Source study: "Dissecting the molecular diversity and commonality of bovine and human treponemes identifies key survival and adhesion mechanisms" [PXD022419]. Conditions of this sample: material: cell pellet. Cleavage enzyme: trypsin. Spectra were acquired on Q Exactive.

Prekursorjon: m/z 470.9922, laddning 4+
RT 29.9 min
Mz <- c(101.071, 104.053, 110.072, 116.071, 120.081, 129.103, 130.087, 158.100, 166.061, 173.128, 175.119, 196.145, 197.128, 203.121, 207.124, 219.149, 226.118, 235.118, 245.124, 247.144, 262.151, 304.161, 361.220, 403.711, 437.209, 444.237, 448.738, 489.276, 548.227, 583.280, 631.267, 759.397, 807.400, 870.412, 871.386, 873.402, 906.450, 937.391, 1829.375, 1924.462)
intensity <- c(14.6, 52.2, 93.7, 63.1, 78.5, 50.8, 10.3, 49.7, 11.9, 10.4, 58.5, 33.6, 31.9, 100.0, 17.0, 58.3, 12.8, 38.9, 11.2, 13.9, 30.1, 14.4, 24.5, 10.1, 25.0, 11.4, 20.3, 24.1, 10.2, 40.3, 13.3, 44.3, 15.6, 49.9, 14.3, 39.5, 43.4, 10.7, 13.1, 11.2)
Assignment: QLLM[+15.9949]DRDPHGNVQVSR
Assignment confidence: 90%
Modifications: oxidation on M4 | Monoisotopic mass: 1879.9323 Da | Cleavages seen: 5 of 15 | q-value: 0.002 | Residues the ladder does not order: Q1-P8, H9-V12
Matched peaks: 110.072 [imm. H], 175.119 [y1+], 104.053 [imm. M], 870.412 [b7-H2O+], 262.151 [y2+], 361.220 [y3+], 489.276 [y4+], 448.738 [y8++], 101.071 [a1+], 245.124 [y2-NH3+]